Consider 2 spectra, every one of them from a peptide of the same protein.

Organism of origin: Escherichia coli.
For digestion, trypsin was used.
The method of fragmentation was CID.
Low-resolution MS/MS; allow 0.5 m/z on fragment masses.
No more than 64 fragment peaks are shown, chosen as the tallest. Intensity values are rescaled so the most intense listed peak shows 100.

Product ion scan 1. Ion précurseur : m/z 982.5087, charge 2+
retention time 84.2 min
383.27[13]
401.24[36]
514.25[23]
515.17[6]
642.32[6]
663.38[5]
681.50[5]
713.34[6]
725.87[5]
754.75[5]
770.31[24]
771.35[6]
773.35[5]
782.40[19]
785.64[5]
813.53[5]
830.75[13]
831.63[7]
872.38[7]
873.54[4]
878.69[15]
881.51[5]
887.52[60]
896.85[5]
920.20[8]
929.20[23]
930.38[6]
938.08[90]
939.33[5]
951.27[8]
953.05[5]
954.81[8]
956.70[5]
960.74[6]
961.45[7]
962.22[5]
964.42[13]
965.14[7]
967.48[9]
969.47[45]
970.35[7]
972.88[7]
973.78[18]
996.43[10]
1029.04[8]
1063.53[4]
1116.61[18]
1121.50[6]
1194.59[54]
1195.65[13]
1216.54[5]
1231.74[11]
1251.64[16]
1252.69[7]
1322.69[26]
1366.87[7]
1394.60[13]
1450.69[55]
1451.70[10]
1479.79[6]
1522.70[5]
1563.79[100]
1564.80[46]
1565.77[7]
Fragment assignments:
mz,ion
401.24,y4
514.25,y5 +L
642.32,y6 +Q
770.31,y8 +GA
1063.53,y11 +HGV
1479.79,y15
1194.59,b12
1322.69,b14 +GA
1450.69,b15 +Q
725.87,b15(2+)
1563.79,b16 +L
782.40,b16(2+)
887.52,b18(2+) +PL
938.08,b19(2+) +T
383.27,y4-H2O
1251.64,y13 or b13
973.78,parent-H2O(2+)
515.17,y5 13C
771.35,y8 13C
1195.65,b12 13C
1451.70,b15 13C
1564.80,b16 13C
ID: DLANALDTSHGVGAQLPLTA (prob. 0.99)

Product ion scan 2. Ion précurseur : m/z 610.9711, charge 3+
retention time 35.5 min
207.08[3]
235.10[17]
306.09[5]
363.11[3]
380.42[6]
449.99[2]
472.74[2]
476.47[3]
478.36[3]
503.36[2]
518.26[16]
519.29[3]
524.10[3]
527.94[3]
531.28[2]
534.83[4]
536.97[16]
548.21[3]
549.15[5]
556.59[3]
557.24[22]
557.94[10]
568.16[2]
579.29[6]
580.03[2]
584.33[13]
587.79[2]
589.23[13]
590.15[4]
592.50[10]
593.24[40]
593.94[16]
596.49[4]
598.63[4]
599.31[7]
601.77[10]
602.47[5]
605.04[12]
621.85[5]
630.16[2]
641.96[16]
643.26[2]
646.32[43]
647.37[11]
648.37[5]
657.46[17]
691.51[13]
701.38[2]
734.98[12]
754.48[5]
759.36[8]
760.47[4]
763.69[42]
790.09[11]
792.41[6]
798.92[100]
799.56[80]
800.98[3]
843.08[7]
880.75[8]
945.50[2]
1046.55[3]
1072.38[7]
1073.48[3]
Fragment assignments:
mz,ion
518.26,y5
589.23,y6 +A
646.32,y7 +G
759.36,y8 +I
945.50,y10 +GE
1046.55,y11 +T
592.50,y12(2+) +H
641.96,y13(2+) +V
691.51,y14(2+) +V
734.98,y15(2+) +S
763.69,y16(2+) +G
798.92,y17(2+) +A
880.75,y18(2+) +M(diox)
235.10,b2 +AM(diox)
306.09,b3 +A
363.11,b4 +G
549.15,b6 +SV
1072.38,b11
536.97,b11(2+)
593.24,b12(2+) +I
621.85,b13(2+) +G
657.46,b14(2+) +A
792.41,b17(2+) +GNV
843.08,b18(2+) +T
790.09,y17-H2O(2+)
531.28,b6-H2O
584.33,b12-H2O(2+)
207.08,a2
605.04,parent-H2O(3+)
519.29,y5 13C
590.15,y6 13C
647.37,y7 13C
760.47,y8 13C
1073.48,b11 13C
ID: AM(diox)AGSVVHTGEIGAGNVTK (prob. 0.90)

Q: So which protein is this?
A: 2-hydroxy-3-oxopropionate reductase (garR, P0ABQ2).

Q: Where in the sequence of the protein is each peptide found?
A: AMAGSVVHTGEIGAGNVTK (152-170), DLANALDTSHGVGAQLPLTA (239-258).

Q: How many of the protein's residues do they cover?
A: Residues covered: 39; residues in the protein: 294; coverage: 13%.